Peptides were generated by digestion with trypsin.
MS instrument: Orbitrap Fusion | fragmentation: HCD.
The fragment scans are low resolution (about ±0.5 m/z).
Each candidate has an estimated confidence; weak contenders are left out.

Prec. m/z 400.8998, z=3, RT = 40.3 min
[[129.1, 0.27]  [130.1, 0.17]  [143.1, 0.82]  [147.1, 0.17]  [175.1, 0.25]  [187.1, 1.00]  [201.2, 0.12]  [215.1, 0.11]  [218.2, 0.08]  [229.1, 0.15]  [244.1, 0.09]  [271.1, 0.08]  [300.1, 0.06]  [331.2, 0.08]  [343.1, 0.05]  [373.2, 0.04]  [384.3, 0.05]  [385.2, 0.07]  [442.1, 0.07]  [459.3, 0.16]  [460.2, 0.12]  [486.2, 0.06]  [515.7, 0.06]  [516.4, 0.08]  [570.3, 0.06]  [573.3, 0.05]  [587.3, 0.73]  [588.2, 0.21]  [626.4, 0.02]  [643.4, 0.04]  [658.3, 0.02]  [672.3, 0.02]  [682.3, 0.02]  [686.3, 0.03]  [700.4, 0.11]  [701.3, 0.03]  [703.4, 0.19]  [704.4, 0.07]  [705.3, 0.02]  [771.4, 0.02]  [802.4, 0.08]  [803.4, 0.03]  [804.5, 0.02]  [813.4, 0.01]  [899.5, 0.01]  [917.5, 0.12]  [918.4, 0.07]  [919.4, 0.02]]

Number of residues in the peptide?
Its length is 11 residues.

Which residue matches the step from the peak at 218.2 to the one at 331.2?
Delta = 113.0; match: leucine or isoleucine (L/I) (residue mass 113.1).

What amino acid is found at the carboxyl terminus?
K (lysine).

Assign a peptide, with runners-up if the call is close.
GLIDVDKELAK
How sure: high
Lower-ranked matches: none

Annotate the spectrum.
129.1 -> y1-H2O, 143.1 -> a2, 147.1 -> y1, 201.2 -> y2-NH3, 218.2 -> y2, 331.2 -> y3, 343.1 -> y6-H2O^2+, 442.1 -> y4-H2O, 459.3 -> y8^2+, 515.7 -> y9^2+, 570.3 -> y5-H2O, 686.3 -> y6-NH3, 703.4 -> y6, 704.4 -> y6 isotope, 802.4 -> y7, 803.4 -> y7 isotope, 917.5 -> y8, 918.4 -> y8 isotope